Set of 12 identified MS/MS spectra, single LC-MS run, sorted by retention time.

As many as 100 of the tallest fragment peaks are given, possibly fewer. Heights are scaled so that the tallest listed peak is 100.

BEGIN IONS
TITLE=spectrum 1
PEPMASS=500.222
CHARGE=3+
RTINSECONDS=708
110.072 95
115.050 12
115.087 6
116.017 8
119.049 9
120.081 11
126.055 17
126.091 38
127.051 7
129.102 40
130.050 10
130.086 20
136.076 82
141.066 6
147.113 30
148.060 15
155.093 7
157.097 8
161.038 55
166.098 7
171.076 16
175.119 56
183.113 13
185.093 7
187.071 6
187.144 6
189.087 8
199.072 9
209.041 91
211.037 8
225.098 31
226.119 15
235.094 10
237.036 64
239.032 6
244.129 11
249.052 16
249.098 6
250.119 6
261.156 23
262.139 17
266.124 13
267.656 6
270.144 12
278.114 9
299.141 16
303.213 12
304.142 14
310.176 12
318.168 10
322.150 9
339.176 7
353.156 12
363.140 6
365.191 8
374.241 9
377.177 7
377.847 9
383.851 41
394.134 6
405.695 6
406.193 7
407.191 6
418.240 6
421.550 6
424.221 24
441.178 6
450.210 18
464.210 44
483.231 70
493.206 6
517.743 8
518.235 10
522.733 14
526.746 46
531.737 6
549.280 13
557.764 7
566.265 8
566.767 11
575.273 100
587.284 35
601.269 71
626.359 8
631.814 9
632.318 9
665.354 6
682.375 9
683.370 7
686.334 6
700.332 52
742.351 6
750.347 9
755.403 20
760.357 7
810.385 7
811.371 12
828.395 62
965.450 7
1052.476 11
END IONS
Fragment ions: y10++ = 575.273; immonium H = 110.072; a2 = 209.041; y5 = 601.269; y8++ = 483.231; b2 = 237.036; y7 = 828.395; y1 = 175.119; y6 = 700.332; y9++ = 526.746; y4 = 464.210; y10+++ = 383.851; int. SH = 225.098; int. PSHQ = 450.210; int. PSH-H2O = 304.142; int. PSHQV = 549.280; int. HQ = 266.124; int. SHQ = 353.156; y7-NH3 = 811.371; y9 = 1052.476; y10-H2O++ iso1 = 566.767; y11++ iso1 = 632.318; y11++ = 631.814; int. PSH = 322.150; y10-H2O++ = 566.265; int. PS-CO = 157.097; y9-H2O++ = 517.743; int. HQV = 365.191; y3 = 377.177; y7-H2O = 810.385; int. PS = 185.093; y8 = 965.450; y7-H2O++ = 405.695; int. PSHQVH = 686.334
Best hit: SC[+45.9877]LPSHQVHSSDR, probability 90%
Measured neutral mass: 1497.644 Da

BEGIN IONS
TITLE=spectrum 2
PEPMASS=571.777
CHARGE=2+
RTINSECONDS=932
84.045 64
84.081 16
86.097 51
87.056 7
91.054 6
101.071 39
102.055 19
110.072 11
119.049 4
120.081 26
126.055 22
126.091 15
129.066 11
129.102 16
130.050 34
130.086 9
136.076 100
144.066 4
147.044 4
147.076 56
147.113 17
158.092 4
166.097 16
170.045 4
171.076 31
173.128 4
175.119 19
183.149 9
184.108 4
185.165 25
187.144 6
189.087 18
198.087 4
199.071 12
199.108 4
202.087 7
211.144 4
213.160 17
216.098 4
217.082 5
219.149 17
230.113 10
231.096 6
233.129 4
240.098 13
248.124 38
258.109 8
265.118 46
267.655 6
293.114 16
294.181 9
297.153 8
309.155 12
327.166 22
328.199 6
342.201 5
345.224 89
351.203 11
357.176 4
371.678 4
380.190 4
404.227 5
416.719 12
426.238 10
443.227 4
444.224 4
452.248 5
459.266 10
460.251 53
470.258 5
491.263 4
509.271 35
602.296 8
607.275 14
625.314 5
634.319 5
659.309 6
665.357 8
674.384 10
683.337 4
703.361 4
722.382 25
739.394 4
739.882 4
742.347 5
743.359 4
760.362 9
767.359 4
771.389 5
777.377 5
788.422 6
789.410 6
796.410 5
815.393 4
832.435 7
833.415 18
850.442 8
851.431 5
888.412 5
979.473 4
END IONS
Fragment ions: immonium Y = 136.076; immonium E-H2O = 84.045; a2 = 265.118; immonium Q = 101.071; y5 = 509.271; immonium F = 120.081; y8 = 722.382; immonium E = 102.055; y9-NH3 = 833.415; y1 = 147.113; y1-H2O = 129.102; immonium K-NH3 = 84.081; b2 = 293.114; y9-H2O++ = 416.719; y3 = 351.203; y1-NH3 = 130.086; y2 = 294.181; y9 = 850.442; y7 = 665.357; y9-H2O = 832.435; y4 = 452.248; y5-H2O = 491.263; int. GTG-H2O = 198.087; y10 = 979.473; int. GTG = 216.098
Best hit: YEQGGVGTGFK, probability 99%
Calculated mass: 1141.5404 Da
Backbone bonds with an ion: 9 of 10
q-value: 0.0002
Measured neutral mass: 1141.539 Da

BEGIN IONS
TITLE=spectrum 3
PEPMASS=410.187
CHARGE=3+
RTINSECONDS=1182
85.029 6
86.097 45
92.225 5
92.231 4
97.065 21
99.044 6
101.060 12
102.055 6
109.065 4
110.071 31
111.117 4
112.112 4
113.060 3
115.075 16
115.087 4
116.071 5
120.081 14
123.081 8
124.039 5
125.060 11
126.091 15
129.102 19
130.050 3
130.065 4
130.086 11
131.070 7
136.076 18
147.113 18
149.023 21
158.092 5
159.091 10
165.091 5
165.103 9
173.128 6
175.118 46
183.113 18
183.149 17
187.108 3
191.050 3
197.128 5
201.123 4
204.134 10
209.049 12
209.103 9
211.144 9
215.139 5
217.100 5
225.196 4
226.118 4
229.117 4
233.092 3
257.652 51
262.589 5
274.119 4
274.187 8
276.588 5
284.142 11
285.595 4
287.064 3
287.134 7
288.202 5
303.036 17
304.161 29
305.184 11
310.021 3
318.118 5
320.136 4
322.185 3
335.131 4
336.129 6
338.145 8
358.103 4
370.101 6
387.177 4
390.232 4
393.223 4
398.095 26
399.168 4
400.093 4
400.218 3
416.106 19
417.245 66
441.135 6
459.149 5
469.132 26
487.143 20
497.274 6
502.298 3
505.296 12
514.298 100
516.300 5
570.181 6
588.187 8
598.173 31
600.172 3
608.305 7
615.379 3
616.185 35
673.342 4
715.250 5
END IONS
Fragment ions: y4 = 514.298; y3 = 417.245; y4++ = 257.652; y1 = 175.118; immonium L/I = 86.097; b5 = 616.185; b5-H2O = 598.173; immonium H = 110.071; y2 = 304.161; b3-H2O = 398.095; b4-H2O = 469.132; b4 = 487.143; b3 = 416.106; int. PL-CO = 183.149; int. PL = 211.144; int. HA = 209.103; a5 = 588.187; int. HAE = 338.145; y2-NH3 = 287.134; y4-NH3 = 497.274; a1 = 102.055; int. VP = 197.128; b6 = 715.250; a4 = 459.149; y1-NH3 = 158.092; int. HAE-H2O = 320.136; int. EV-CO = 201.123; int. EV = 229.117; y3-NH3 = 400.218; int. C[+45.9877]H = 287.064
Best hit: EC[+45.9877]HAEVPLER, probability 90%
Measured neutral mass: 1227.539 Da

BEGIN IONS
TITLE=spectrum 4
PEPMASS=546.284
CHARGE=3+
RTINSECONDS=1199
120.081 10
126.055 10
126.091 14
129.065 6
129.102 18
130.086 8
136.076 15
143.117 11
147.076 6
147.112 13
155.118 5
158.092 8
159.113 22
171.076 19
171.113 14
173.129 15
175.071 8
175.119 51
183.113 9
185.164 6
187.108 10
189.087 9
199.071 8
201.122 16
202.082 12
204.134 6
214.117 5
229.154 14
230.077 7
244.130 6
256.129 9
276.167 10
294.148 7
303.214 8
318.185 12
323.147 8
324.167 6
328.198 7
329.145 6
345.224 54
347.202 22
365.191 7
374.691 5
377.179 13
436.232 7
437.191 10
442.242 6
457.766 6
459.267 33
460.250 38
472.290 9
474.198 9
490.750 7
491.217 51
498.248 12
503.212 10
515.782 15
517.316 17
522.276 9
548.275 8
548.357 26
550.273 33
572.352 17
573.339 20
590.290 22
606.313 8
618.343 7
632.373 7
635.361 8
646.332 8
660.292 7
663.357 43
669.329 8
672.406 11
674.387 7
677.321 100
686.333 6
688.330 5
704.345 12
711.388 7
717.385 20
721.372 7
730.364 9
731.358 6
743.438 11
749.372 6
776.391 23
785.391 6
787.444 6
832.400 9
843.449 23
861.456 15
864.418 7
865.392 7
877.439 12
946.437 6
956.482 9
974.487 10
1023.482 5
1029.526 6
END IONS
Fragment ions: y6 = 677.321; y1 = 175.119; y4 = 491.217; b7 = 663.357; b6 = 550.273; b9-H2O = 843.449; y7 = 776.391; y5 = 590.290; b9 = 861.456; b2 = 171.113; y3 = 377.179; y8 = 877.439; a2 = 143.117; y9 = 974.487; y4-NH3 = 474.198; y9-H2O = 956.482; a6 = 522.276; b7-NH3 = 646.332; a7 = 635.361; y1-NH3 = 158.092; int. AHN = 323.147; y6-NH3 = 660.292; int. HNL = 365.191; b5 = 436.232
Best hit: IGGAHNLPTVSVNSDR, probability 99%
Calculated mass: 1635.8329 Da
Backbone bonds with an ion: 11 of 15
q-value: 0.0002
Measured neutral mass: 1635.830 Da

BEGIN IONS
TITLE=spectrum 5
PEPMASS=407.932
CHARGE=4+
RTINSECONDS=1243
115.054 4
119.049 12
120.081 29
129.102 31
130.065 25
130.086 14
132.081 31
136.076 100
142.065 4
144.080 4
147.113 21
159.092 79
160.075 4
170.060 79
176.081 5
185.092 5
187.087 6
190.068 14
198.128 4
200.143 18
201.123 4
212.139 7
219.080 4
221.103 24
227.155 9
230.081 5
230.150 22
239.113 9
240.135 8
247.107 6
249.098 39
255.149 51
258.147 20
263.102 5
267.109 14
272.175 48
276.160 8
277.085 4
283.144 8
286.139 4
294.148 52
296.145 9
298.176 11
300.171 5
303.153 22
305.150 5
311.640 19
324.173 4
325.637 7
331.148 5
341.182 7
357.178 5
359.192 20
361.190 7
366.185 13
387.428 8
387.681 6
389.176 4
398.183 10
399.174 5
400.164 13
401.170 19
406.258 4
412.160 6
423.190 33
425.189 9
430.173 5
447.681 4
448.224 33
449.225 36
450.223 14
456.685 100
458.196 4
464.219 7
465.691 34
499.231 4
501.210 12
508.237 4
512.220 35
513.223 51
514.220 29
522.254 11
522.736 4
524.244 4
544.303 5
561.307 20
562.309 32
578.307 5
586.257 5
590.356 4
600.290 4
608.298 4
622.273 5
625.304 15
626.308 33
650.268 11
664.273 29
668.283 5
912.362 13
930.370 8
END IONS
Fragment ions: b7-H2O++ = 456.685; immonium Y = 136.076; b8-H2O++ = 513.223; b2-H2O = 249.098; b7++ = 465.691; y3 = 423.190; y1-H2O = 129.102; immonium F = 120.081; y1 = 147.113; y2-H2O = 258.147; y3-CH4SO = 359.192; y1-NH3 = 130.086; b2 = 267.109; b7-H2O = 912.362; int. HFD = 400.164; int. THFD = 501.210; y4-CH4SO = 522.254; b5-H2O = 650.268; a2 = 239.113; y2 = 276.160; b7 = 930.370; b5-H2O++ = 325.637; b3-H2O = 412.160; y4 = 586.257; b5 = 668.283; b6-H2O++ = 399.174; b3 = 430.173
Best hit: EHYTHFDLYM(+15.99)EK, probability 99%
Calculated mass: 1627.6977 Da
Backbone bonds with an ion: 8 of 11
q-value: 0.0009
Measured neutral mass: 1627.699 Da

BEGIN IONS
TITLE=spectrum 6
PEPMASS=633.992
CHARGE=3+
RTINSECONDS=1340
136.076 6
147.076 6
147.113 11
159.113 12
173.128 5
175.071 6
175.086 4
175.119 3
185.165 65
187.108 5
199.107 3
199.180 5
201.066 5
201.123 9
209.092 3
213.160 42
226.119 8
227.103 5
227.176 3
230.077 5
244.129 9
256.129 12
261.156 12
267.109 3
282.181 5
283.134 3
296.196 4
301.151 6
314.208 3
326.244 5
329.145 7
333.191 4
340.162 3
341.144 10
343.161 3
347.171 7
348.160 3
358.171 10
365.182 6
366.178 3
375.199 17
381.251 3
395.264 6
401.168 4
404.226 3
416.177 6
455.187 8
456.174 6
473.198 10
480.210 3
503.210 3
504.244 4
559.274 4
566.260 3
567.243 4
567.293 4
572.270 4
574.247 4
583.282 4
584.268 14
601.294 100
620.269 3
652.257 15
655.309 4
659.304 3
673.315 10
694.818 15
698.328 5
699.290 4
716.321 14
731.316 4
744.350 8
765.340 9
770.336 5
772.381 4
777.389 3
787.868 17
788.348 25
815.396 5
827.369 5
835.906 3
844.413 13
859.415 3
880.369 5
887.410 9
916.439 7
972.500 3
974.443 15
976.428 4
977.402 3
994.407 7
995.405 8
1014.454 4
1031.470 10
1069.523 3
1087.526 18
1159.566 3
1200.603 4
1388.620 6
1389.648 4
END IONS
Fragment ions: y5 = 601.294; a2 = 185.165; b2 = 213.160; y15++ = 787.868; y3 = 375.199; y13++ = 694.818; y5-NH3 = 584.268; y6 = 716.321; y16++ = 844.413; int. SV-CO = 159.113; y2 = 261.156; y1 = 147.113; int. PEN = 341.144; y9 = 1031.470; y3-NH3 = 358.171; y2-NH3 = 244.129; int. LS = 201.123; y14++ = 744.350; int. PENN = 455.187; int. VGGD = 329.145; y8 = 916.439; y13 = 1388.620; int. DPEN = 456.174; y5++ = 301.151; b4-H2O = 395.264; int. GDKD = 416.177; int. SV = 187.108; int. PE = 227.103; int. GGD = 230.077; y7 = 815.396; int. LL-CO = 199.180; b3 = 326.244; int. LS-CO = 173.128; y5-H2O = 583.282; y4 = 504.244; int. LLS-H2O = 296.196; y6-NH3 = 699.290; int. LL = 227.176; int. PE-CO = 199.107; y10 = 1159.566; int. LLS = 314.208; int. PE-H2O = 209.092
Best hit: VLLSVGGDKDTVDPENNK, probability 99%
Calculated mass: 1898.9585 Da
Backbone bonds with an ion: 14 of 17
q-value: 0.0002
Measured neutral mass: 1898.954 Da

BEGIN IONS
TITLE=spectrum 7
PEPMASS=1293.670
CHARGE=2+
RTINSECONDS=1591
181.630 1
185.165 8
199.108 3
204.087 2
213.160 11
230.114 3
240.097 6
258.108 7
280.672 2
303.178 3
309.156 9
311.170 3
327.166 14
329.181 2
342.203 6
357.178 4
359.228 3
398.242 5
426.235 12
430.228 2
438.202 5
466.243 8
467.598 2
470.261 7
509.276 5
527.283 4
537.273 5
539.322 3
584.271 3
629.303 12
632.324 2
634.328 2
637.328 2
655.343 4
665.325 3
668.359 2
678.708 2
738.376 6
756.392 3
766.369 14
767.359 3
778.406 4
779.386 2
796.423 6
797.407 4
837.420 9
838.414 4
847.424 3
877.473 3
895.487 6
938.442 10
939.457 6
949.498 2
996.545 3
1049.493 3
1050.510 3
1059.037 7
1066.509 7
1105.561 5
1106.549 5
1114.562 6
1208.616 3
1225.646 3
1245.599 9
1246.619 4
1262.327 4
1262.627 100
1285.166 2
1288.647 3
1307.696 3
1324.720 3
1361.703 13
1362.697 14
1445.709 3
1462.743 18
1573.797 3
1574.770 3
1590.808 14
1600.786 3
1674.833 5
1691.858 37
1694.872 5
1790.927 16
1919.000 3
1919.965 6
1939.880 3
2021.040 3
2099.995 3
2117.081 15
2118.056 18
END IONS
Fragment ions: y10 = 1262.627; y14 = 1691.858; y12 = 1462.743; y15 = 1790.927; y18 = 2117.081; y11 iso1 = 1362.697; int. QPT = 327.166; y13 = 1590.808; y5 = 766.369; y11 = 1361.703; y4 = 629.303; int. PTQV = 426.235; b2 = 213.160; y7 = 938.442; y10-NH3 = 1245.599; int. QPT-H2O = 309.156; y14-H2O++ = 837.420; a2 = 185.165; y3 = 466.243; int. EQ = 258.108; b4 = 470.261; y8 = 1066.509; y18++ = 1059.037; b3 = 342.203; b8 = 895.487; b7 = 796.423; int. EQ-H2O = 240.097; y19-NH3++ = 1114.562; y14-NH3 = 1674.833; int. PTQVTQ = 655.343; int. PTQVT = 527.283; int. VEQ = 357.178; b7-H2O = 778.406; y2 = 303.178; y13-NH3 = 1573.797; int. TQ = 230.114; b12-NH3 = 1307.696; b11 = 1225.646; b8-H2O = 877.473; b11-NH3 = 1208.616; y8-NH3 = 1049.493; y16 = 1919.000; y12-NH3 = 1445.709; b12 = 1324.720; b9 = 996.545; int. TQV-H2O = 311.170; int. PT = 199.108; int. TQV = 329.181; precursor-NH3++ = 1285.166; int. PVQTAH = 634.328; b7-NH3 = 779.386; b6 = 668.359; int. TQVT = 430.228
Best hit: IVEQPTQVTQTVPVQTAHYYQR, probability 99%
Calculated mass: 2585.3238 Da
Backbone bonds with an ion: 16 of 21
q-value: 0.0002
Measured neutral mass: 2585.325 Da

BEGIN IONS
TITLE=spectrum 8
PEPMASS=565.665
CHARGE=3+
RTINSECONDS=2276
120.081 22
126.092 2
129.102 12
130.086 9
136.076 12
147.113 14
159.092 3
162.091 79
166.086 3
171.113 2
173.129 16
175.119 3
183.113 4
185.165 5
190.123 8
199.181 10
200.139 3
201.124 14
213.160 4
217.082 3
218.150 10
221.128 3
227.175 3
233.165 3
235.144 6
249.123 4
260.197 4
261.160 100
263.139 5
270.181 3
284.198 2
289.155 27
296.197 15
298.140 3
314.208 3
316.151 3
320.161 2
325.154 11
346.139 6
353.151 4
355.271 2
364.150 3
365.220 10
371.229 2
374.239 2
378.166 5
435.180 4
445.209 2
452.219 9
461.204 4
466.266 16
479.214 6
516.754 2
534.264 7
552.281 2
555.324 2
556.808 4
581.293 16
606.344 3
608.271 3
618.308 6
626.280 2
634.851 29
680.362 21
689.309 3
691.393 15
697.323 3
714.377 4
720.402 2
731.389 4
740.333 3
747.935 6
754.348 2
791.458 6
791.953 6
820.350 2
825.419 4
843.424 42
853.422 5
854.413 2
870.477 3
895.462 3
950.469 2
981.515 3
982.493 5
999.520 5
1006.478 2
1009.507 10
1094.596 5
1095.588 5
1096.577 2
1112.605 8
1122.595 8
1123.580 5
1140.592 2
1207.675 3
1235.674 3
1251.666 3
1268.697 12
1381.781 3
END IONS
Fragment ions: y11++ = 634.851; a2 = 173.129; b3-H2O = 296.197; y12++ = 691.393; b2 = 201.124; y1 = 147.113; y1-H2O = 129.102; y11 = 1268.697; y1-NH3 = 130.086; y9 = 1112.605; y14++ iso1 = 791.953; y13++ = 747.935; y14++ = 791.458; y9-NH3 = 1095.588; y9-H2O = 1094.596; y8 = 999.520; y8-NH3 = 982.493; y9++ = 556.808; y2 = 260.197; y6 = 714.377; b2-H2O = 183.113; int. IGV = 270.181; y11-NH3 = 1251.666; y10++ = 606.344; b3 = 314.208; y12 = 1381.781; y8-H2O = 981.515; y7 = 870.477; int. LIG = 284.198; int. SLIG = 371.229; y3 = 374.239
Best hit: LSLIGVIERPENNLK, probability 99%
Calculated mass: 1693.9727 Da
Backbone bonds with an ion: 12 of 14
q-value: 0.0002
Measured neutral mass: 1693.973 Da

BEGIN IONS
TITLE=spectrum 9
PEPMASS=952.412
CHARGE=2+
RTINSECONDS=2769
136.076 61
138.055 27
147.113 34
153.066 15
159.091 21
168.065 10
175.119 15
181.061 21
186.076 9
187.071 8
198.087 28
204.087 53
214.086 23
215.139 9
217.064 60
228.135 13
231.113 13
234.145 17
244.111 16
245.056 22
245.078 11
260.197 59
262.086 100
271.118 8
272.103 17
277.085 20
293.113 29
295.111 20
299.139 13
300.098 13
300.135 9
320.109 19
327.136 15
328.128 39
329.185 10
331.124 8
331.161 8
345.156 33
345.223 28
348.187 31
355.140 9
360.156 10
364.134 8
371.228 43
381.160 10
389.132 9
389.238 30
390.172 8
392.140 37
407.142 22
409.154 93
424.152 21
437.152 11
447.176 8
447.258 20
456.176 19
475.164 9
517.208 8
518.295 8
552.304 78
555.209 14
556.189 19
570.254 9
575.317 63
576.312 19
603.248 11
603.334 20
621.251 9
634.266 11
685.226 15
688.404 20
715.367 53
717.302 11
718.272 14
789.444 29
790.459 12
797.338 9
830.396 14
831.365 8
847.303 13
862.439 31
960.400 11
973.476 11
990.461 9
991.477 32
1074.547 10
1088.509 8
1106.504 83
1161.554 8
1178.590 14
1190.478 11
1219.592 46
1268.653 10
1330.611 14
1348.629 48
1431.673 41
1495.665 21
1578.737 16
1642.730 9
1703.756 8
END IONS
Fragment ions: b2 = 262.086; b3 = 409.154; y8 = 1106.504; y4 = 552.304; immonium Y = 136.076; y2 = 260.197; y5 = 715.367; y10 = 1348.629; y9 = 1219.592; y3-H2O = 371.228; y11-CH4SO = 1431.673; y1 = 147.113; b3-CH4SO = 345.156; y7 = 991.477; y6 = 862.439; y3 = 389.238; int. YE = 293.113; b2-CH4SO = 198.087; int. FM(+15.99)E = 424.152; y11 = 1495.665; int. M(+15.99)E = 277.085; int. FM(+15.99) = 295.111; int. YYE = 456.176; b4 = 556.189; y12-CH4SO = 1578.737; b5 = 685.226; int. YY = 327.136; y10-H2O = 1330.611; int. DEFY = 555.209; int. YY-CO = 299.139; int. DE = 245.078; int. EFYY = 603.248; a3 = 381.160; y12 = 1642.730; int. M(+15.99)EI = 390.172
Best hit: M(+15.99)NFM(+15.99)EIDEFYYELK, probability 99%
Calculated mass: 1902.8056 Da
Backbone bonds with an ion: 12 of 13
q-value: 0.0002
Measured neutral mass: 1902.809 Da

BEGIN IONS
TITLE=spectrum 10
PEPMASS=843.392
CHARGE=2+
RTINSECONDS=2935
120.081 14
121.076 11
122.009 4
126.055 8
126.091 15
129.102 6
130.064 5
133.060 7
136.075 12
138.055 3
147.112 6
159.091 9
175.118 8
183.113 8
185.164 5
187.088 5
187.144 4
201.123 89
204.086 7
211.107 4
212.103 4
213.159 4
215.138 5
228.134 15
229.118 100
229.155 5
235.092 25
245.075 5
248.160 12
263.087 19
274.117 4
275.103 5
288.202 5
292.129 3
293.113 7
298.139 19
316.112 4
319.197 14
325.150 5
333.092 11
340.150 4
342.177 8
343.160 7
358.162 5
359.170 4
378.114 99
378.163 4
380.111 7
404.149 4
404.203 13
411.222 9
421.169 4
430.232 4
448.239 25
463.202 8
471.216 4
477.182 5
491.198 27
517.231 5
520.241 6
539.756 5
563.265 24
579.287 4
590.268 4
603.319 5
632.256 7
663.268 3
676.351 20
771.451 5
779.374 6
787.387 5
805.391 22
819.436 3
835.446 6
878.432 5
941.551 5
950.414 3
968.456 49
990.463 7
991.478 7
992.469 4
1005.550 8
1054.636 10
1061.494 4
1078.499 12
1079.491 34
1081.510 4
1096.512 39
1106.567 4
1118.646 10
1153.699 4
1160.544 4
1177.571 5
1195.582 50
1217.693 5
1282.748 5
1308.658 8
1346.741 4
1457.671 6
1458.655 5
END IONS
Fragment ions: b2 = 229.118; b3 = 378.114; a2 = 201.123; y10 = 1195.582; y8 = 968.456; y9 = 1096.512; y9-NH3 = 1079.491; b4 = 491.198; int. LC[+45.9877]-CO = 235.092; y4 = 448.239; y5 = 563.265; y7 = 805.391; y6 = 676.351; int. LC[+45.9877] = 263.087; int. VQ = 228.134; y3 = 319.197; y9-H2O = 1078.499; y2 = 248.160; immonium Y = 136.075; y11 = 1308.658; a4 = 463.202; int. YE = 293.113; int. VQYE = 520.241; y1-H2O = 129.102; y1 = 147.112; y12 = 1457.671; y10-H2O = 1177.571; int. IV-CO = 185.164; int. ELD = 358.162; y7-H2O = 787.387; y9-H2O++ = 539.756; int. YE-H2O = 275.103; int. DE = 245.075; int. ELD-H2O = 340.150; int. QYE = 421.169; int. DEA = 316.112; b2-H2O = 211.107; b5 = 590.268; int. IV = 213.159; y4-H2O = 430.232; int. QY = 292.129
Best hit: DLC[+45.9877]IVQYELDEATK, probability 90%
Measured neutral mass: 1684.769 Da

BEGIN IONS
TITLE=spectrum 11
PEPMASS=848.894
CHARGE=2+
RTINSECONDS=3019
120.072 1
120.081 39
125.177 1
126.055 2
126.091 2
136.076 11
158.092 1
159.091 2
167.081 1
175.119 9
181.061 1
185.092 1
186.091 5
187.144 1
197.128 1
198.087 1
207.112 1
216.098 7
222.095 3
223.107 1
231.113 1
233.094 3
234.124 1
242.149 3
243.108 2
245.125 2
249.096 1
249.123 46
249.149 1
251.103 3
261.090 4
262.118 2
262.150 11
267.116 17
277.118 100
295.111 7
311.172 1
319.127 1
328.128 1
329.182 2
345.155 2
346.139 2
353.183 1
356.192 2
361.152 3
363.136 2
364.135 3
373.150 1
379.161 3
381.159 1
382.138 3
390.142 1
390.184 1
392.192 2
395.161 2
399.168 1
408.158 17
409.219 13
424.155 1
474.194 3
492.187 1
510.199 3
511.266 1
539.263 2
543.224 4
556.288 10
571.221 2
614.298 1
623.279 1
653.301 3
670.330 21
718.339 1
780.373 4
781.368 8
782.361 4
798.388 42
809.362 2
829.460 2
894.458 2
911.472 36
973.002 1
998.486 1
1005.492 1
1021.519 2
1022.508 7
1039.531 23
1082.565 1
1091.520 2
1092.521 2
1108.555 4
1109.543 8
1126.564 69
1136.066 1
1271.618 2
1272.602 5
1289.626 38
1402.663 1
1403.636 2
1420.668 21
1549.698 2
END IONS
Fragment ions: b2 = 277.118; y9 = 1126.564; a2 = 249.123; y6 = 798.388; immonium F = 120.081; y10 = 1289.626; y7 = 911.472; y8 = 1039.531; y5 = 670.330; y11 = 1420.668; b3 = 408.158; int. MY-CO = 267.116; y3 = 409.219; y2 = 262.150; immonium Y = 136.076; y4 = 556.288; y1 = 175.119; y6-NH3 = 781.368; y9-NH3 = 1109.543; int. MY = 295.111; y8-NH3 = 1022.508; int. SQ = 216.098; y10-NH3 = 1272.602; y6-H2O = 780.373; a4 = 543.224; int. EM = 261.090; y9-H2O = 1108.555; int. EM-CO = 233.094; y5-NH3 = 653.301; int. YSQ = 379.161; int. MYSQ = 510.199; int. YS = 251.103; int. QI = 242.149; int. YSQ-H2O = 361.152; y8-H2O = 1021.519; y11-NH3 = 1403.636; y12 = 1549.698; int. QN = 243.108; y3-NH3 = 392.192; int. IQN = 356.192; int. SQI = 329.182; int. NF = 262.118; y10-H2O = 1271.618; b4 = 571.221; y2-NH3 = 245.125; y4-NH3 = 539.263; int. YS-CO = 223.107; int. SQ-H2O = 198.087; y1-NH3 = 158.092; int. SQI-H2O = 311.172; int. EMY = 424.155; int. NF-CO = 234.124; y11-H2O = 1402.663; y8-H2O++ = 511.266
Best hit: FEMYSQIQNFFSR, probability 99%
Calculated mass: 1695.7715 Da
Backbone bonds with an ion: 12 of 12
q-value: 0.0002
Measured neutral mass: 1695.773 Da

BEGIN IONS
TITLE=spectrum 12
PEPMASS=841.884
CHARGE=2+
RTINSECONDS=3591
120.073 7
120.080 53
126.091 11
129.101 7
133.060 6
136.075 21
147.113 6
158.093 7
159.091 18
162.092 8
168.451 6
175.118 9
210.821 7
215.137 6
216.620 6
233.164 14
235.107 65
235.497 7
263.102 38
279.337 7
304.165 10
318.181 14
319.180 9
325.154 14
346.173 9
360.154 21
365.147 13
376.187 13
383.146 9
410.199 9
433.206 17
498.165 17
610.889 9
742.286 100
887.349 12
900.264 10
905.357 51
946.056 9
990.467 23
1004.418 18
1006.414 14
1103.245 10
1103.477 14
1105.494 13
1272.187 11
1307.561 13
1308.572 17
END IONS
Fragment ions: y6 = 742.286; a2 = 235.107; immonium F = 120.080; y7 = 905.357; b2 = 263.102; immonium Y = 136.075; int. PFD = 360.154; y8 = 1004.418; y4 = 498.165; b4 = 433.206; y11 iso1 = 1308.572; y9 = 1103.477; int. FLG = 318.181; y11 = 1307.561; b3 = 376.187; y7-H2O = 887.349; int. GFV = 304.165; y3 = 383.146; y1-H2O = 129.101; y1 = 147.113
Best hit: DFLGFVVYPFDC[+45.9877]SK, probability 90%
Measured neutral mass: 1681.753 Da

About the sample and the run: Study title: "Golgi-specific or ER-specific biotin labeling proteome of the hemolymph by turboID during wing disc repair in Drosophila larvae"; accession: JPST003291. Origin (species): Drosophila melanogaster. Protease for the digest: trypsin. Setup: Q Exactive, HCD.